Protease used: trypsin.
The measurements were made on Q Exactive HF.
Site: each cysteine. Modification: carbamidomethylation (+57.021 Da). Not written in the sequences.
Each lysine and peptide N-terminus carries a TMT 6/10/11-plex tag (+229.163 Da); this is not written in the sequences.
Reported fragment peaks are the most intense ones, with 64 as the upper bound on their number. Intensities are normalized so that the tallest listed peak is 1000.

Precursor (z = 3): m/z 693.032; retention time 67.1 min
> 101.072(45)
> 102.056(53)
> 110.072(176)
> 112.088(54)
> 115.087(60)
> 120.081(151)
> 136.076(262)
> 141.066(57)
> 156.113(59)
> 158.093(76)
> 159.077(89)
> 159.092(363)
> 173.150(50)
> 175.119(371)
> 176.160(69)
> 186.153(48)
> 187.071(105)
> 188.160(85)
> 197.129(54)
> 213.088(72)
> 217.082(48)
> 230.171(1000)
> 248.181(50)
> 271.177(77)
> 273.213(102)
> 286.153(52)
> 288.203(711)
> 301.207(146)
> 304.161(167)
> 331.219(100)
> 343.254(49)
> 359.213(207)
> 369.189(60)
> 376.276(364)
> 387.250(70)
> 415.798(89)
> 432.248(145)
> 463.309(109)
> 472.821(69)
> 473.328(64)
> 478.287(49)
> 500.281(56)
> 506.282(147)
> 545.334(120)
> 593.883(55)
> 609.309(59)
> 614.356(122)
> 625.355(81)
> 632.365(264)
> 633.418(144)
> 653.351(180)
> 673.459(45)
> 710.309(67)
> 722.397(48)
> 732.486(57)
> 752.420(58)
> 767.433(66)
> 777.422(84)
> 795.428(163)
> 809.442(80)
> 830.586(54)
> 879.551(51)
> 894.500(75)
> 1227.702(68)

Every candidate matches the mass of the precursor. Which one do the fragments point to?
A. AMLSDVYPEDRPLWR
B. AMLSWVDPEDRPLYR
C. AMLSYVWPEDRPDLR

C. b and y ion matches: 5 for A, 5 for B and 9 for C.

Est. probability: 0.99
Fragment assignments: imm E (102.056); imm R-NH3 (112.088); imm Y (136.076); y1-NH3 (158.093); imm W (159.092); y1 (175.119); intact tag (230.171); y2-NH3 (271.177); a1 (273.213); y2 (288.203); b1 (301.207); DRP internal (369.189); b2 (432.248); y4 (500.281); b3 (545.334); b4-H2O (614.356); b4 (632.365); PEDRPD internal (710.309); a5 (767.433); b5-H2O (777.422); b5 (795.428); b6 (894.500)
Another precursor seems to contribute: EFFVGLSK, 2+, precursor 692.92. Ions: y1 (376.276); y2 (463.309); b2 (506.282); y4 (633.418); b3 (653.351); y5 (732.486); b4 (752.420); b5 (809.442); y6 (879.551)